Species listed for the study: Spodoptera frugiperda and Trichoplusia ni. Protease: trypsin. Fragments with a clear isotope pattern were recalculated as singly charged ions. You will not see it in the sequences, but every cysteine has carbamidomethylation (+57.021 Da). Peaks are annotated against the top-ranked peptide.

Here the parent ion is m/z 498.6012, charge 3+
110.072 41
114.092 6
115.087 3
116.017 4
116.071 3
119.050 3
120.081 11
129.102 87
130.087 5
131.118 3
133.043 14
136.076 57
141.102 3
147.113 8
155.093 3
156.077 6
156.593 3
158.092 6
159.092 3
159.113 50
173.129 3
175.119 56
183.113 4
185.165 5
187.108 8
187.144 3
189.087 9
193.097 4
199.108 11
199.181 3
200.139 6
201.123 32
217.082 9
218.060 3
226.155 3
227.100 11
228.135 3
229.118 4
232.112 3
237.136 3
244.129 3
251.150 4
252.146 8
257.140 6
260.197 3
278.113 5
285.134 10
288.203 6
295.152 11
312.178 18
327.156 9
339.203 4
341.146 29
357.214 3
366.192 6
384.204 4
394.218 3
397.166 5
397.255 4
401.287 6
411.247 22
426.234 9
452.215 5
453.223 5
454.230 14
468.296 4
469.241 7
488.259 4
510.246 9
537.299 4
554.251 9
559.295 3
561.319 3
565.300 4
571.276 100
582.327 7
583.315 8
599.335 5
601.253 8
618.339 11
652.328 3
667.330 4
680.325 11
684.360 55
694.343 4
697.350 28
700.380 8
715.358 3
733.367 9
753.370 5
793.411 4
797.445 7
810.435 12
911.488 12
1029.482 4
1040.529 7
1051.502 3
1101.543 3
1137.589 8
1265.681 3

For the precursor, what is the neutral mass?
1492.782 Da, i.e. (m/z − 1.00728) × 3.

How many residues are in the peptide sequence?
Peptide length = 12 residues.

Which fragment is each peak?
m/z 571.28: y4
m/z 175.12: y1
m/z 684.36: y5
m/z 110.07: imm(H)
m/z 201.12: a2
m/z 341.15: int PEN
m/z 697.35: b6
m/z 411.25: y3
m/z 312.18: y2
m/z 133.04: imm(C(cam))
m/z 454.23: int PENI
m/z 911.49: y7
m/z 810.44: b7
m/z 295.15: y2-NH3
m/z 680.33: b6-NH3
m/z 554.25: y4-NH3
m/z 510.25: int LCVH
m/z 1137.59: y9
m/z 583.32: b5
m/z 797.45: y6
m/z 469.24: int KPEN
m/z 1040.53: y8
m/z 158.09: y1-NH3
m/z 200.14: int NI-CO
m/z 397.17: int CVH
m/z 229.12: b2
m/z 565.30: b5-H2O
m/z 793.41: b7-NH3
m/z 667.33: y5-NH3
m/z 339.20: b3-H2O
m/z 228.14: int NI
m/z 156.59: y2²⁺
m/z 1265.68: y10
m/z 237.14: int VH
m/z 226.16: int KP
m/z 357.21: b3
m/z 394.22: y3-NH3

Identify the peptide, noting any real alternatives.
DLKPENILCVHR [high, 99%]

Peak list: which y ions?
y1, y2, y3, y4, y5, y6, y7, y8, y9 and y10.

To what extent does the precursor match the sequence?
The theoretical m/z is 498.6013, which gives an error of -0.2 ppm.